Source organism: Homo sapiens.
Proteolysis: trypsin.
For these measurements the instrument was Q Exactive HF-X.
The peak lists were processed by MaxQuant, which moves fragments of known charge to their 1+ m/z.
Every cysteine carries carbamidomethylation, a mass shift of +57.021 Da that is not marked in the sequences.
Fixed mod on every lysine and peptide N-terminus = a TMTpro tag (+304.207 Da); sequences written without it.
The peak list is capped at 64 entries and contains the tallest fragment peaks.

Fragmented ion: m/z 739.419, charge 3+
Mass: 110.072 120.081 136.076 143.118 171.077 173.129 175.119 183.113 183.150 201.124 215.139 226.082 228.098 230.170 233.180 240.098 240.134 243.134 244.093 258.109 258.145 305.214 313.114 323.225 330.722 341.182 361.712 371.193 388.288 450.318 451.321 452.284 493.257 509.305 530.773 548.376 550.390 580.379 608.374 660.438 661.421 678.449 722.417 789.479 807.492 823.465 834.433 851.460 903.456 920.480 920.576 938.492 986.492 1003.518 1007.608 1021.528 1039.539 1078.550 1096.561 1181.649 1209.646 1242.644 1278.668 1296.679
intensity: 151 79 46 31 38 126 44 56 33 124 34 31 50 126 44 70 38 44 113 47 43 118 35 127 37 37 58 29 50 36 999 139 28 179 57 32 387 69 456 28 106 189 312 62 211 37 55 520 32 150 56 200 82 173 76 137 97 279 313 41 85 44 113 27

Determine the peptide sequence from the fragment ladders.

The precursor ion (m/z 739.419, charge 3+) has a neutral mass of 2215.235 Da.

y ladder, starting at 19.018 for water plus a proton, read from the C-terminus:
y1 451.321: +432.303 = K(+304.21)
y2 550.390: +99.069 = V
y3 678.449: +128.059 = Q
y4 807.492: +129.043 = E
y5 920.576: +113.084 = L/I
y6 1007.608: +87.032 = S
Last y ion to MH+: 1208.63 = a stretch that the mass alone does not identify

Here is the b series, read from the N-terminus and starting from a proton (1.007):
b1 452.284: +451.277 = F with the terminal +304.21
b2 509.305: +57.021 = G
b3 608.374: +99.069 = V
b4 722.417: +114.043 = N
b5 851.460: +129.043 = E
b6 938.492: +87.032 = S
b7 1039.539: +101.047 = T
b8 1096.561: +57.022 = G
b9 1209.646: +113.085 = L/I
b10 1296.679: +87.033 = S

Answer: the peptide is FGVNESTGLSLEQVK, with calculated mass 2215.235 Da. The steps do not tell L from I, so the letters chosen there are not shown by the ladders.

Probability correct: 99%
Peak assignments:
- y1+, 451.32
- b5+, 851.46
- b3+, 608.37
- y2+, 550.39
- b8+, 1096.56
- b4+, 722.42
- b8-H2O+, 1078.55
- y4+, 807.49
- b6+, 938.49
- y3+, 678.45
- b2+, 509.31
- b6-H2O+, 920.48
- b1+, 452.28
- b7-H2O+, 1021.53
- LS-CO internal, 173.13
- LS internal, 201.12
- cleaved tag, 305.21
- NE internal, 244.09
- b10-H2O+, 1278.67
- y3-NH3+, 661.42
- b7+, 1039.54
- b9+, 1209.65
- immonium F, 120.08
- y6+, 1007.61
- EQ-H2O internal, 240.10
- a3+, 580.38
- y4-H2O+, 789.48
- y5+, 920.58
- LS-H2O internal, 183.11
- b5-NH3+, 834.43
- EQ internal, 258.11
- LE internal, 243.13
- GLS internal, 258.15
- a9+, 1181.65
- GLS-H2O internal, 240.13
- a5+, 823.47
- LE-CO internal, 215.14
- NE-H2O internal, 226.08
- LEQ internal, 371.19
- y3-H2O+, 660.44
- b10+, 1296.68